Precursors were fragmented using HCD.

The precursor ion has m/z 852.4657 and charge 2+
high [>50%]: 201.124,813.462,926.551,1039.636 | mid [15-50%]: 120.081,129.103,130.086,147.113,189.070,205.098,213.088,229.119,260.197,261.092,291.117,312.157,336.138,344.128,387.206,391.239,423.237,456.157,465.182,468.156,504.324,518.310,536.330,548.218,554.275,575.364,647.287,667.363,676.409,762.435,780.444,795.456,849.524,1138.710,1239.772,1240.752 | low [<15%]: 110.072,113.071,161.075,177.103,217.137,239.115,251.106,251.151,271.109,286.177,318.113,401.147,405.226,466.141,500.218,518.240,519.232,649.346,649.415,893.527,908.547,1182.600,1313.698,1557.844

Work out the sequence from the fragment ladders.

The precursor at m/z 852.4657, charge 2+, has a neutral mass of 1702.917 Da.

y ions read from the C-terminal end; the starting point is water plus a proton (19.018):
y1 147.113: +128.095 = K
y2 260.197: +113.084 = L/I
y3 391.239: +131.042 = M
y4 504.324: +113.085 = L/I
y5 575.364: +71.040 = A
y6 676.409: +101.045 = T
y7 813.462: +137.053 = H
y8 926.551: +113.089 = L/I
y9 1039.636: +113.085 = L/I
y10 1138.710: +99.074 = V
From the final y ion to the whole peptide (MH+): 565.21 = residues not identified by this step

b series, N-terminal residue first, counted from a proton (1.007):
b2 205.098: +204.091 = tentatively F + G, order unknown
b3 336.138: +131.040 = M
b4 465.182: +129.044 = E
b ion 1313.698: +848.516 = residues not identified by this step
Beyond the last b ion, up to the whole peptide (MH+, less water): 372.22 = residues not identified by this step

Between the cleavages of b 465.182 and y 1138.710, by the precursor mass: 101.04 = T

Sequence with mass gaps: <gap 204.091>METVLLHTALMLK. I and L are not distinguished.

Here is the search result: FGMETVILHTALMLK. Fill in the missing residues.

204.091 = FG (calculated 204.090)
The peptide's calculated mass is 1702.915 Da.

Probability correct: 99%
Annotation: 147.113 y1; 260.197 y2; 391.239 y3; 504.324 y4; 575.364 y5; 676.409 y6; 813.462 y7; 926.551 y8; 1039.636 y9; 1138.710 y10; 205.098 b2; 336.138 b3; 465.182 b4; 1313.698 b12; 129.103 y1-H2O; 130.086 y1-NH3; 795.456 y7-H2O; 908.547 y8-H2O; 548.218 b5-H2O; 647.287 b6-H2O; 1182.600 b11-H2O; 177.103 a2; 161.075 internal GM-CO; 189.070 internal GM; 201.124 internal TV; 239.115 internal HT; 251.151 internal LH; 261.092 internal ME; 286.177 internal TAL; 318.113 internal GME; 423.237 internal LHTA; 110.072 Imm-H; 120.081 Imm-F